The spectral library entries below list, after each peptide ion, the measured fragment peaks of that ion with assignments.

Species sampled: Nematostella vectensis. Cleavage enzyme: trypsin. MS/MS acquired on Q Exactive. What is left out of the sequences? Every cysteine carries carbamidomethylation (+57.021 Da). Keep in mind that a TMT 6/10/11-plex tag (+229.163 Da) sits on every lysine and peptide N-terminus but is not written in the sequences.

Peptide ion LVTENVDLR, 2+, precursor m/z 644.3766
102.055: 16 imm E | 110.071: 45
112.087: 21 imm R-NH3 | 115.086: 14
116.070: 17 | 120.080: 15
136.075: 13 | 156.059: 13
156.113: 32 | 158.092: 59 y1-NH3
175.118: 258 y1 | 176.159: 31
188.159: 23 | 201.123: 20 internal VT
214.117: 12 internal NV | 229.118: 11 internal DL
230.169: 264 cleaved tag | 248.179: 14
253.165: 17 | 271.175: 71 y2-NH3
288.202: 999 y2 | 313.086: 20
315.258: 91 a1 | 331.097: 72
343.253: 195 b1 | 345.139: 13 internal TEN
345.223: 12 | 364.680: 24 y6-NH3++
376.274: 19 | 386.201: 19 y3-NH3
403.227: 12 y3 | 414.326: 21 a2
442.321: 137 b2 | 462.146: 25
480.157: 11 | 525.357: 12 b3-H2O
543.368: 67 b3 | 562.235: 17
599.312: 11 y5-NH3 | 616.338: 39 y5
654.399: 13 b4-H2O | 672.410: 88 b4
758.458: 20 a5 | 786.452: 134 b5
846.427: 52 y7 | 857.530: 16 a6
885.522: 37 b6 | 945.495: 76 y8
983.523: 24 b7-NH3 | 1000.547: 335 b7
1058.578: 33 | 1086.580: 12
1112.589: 19 | 1129.615: 81
1130.614: 226 | 1269.729: 15
Reliability: 99%

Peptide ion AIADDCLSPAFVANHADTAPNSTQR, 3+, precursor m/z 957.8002
110.071: 727 imm H | 120.080: 337 imm F
133.042: 125 imm C(cam) | 140.047: 485
141.102: 151 internal PA-CO | 168.065: 108
169.096: 396 internal PA | 175.118: 245 y1
176.159: 63 | 185.091: 83 internal SP
209.102: 112 internal HA | 230.169: 291 cleaved tag
252.108: 103 internal NH | 256.128: 182 internal SPA
266.078: 64 | 273.211: 101 a1
288.169: 128 | 289.094: 78
301.206: 300 b1 | 303.176: 61 y2
306.118: 61 | 307.104: 170
316.164: 296 internal PAF | 323.145: 98 internal ANH
325.114: 157 | 355.192: 63
366.706: 86 | 369.208: 82
387.237: 79 | 414.290: 266 b2
415.232: 68 internal PAFV | 485.327: 175 b3
600.353: 344 b4 | 685.323: 91 y6-NH3
702.350: 525 y6 | 715.379: 552 b5
773.387: 227 y7 | 784.401: 217
847.415: 80 a6 | 874.433: 681 y8
875.410: 644 b6 | 897.484: 141
960.499: 86 a7 | 988.493: 488 b7
989.460: 467 y9 | 1047.531: 89 a8
1057.515: 510 b8-H2O | 1060.497: 667 y10
1075.525: 999 b8 | 1154.565: 63 b9-H2O
1197.555: 392 y11 | 1243.614: 317 b10
1277.548: 92 | 1294.574: 90 y12-NH3
1311.598: 226 y12 | 1365.613: 92 y13-NH3
1382.635: 360 y13 | 1390.684: 92 b11
1481.700: 131 y14 | 1489.749: 75 b12
1628.758: 73 y15 | 1674.831: 63 b14
1796.865: 149 y17 | 2854.356: 60
Reliability: 99%